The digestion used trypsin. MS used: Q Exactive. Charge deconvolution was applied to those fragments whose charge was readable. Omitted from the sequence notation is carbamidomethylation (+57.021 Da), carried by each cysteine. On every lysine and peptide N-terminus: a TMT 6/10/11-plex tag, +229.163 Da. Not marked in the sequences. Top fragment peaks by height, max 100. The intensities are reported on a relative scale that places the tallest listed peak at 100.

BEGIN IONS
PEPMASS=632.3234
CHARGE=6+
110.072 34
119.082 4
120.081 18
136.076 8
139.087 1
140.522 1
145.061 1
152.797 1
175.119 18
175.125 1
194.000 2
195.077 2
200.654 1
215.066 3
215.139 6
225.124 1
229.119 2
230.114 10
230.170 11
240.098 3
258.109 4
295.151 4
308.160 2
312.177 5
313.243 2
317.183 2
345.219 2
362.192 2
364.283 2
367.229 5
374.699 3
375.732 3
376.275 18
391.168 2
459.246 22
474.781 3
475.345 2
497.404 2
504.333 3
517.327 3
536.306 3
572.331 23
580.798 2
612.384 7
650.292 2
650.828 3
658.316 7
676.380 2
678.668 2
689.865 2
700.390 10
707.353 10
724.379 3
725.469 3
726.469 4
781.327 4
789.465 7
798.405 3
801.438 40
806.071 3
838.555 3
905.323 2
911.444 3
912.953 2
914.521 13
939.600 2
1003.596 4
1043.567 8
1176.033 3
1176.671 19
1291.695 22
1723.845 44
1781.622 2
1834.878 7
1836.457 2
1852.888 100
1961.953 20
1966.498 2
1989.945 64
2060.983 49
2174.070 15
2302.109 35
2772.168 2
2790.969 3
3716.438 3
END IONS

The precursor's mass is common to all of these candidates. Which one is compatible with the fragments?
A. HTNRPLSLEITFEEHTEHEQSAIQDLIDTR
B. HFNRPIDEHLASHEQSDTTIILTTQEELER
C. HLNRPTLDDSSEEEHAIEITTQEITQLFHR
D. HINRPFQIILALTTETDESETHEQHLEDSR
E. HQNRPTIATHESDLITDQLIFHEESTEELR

C. Looking at matched b and y ions, we get 3 for A, 3 for B, 20 for C, 3 for D and 2 for E.

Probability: 99%
Fragment ions: {"y1 +R": 175.119, "y2 +H": 312.177, "y3 +F": 459.246, "y4 +L": 572.331, "y5 +Q": 700.390, "y6 +T": 801.438, "y7 +I": 914.521, "y8 +E": 1043.567, "b1 +H": 367.229, "b4 2+ +LNR": 375.732, "b6 2+ +PT": 474.781, "b8 +LD": 1176.671, "b9 +D": 1291.695, "b10 2+ +S": 689.865, "b13 +SEE": 1723.845, "b14 +E": 1852.888, "b15 +H": 1989.945, "b16 +A": 2060.983, "b17 +I": 2174.070, "b19 3+ +EI": 806.071, "y2-NH3": 295.151, "b11-H2O 2+": 724.379, "b14-H2O": 1834.878, "a15": 1961.953, "int TL": 215.139, "int LD": 229.119, "int TQ": 230.114, "int QE-H2O": 240.098, "int QE": 258.109, "immonium H": 110.072, "immonium F": 120.081, "whole tag": 230.170}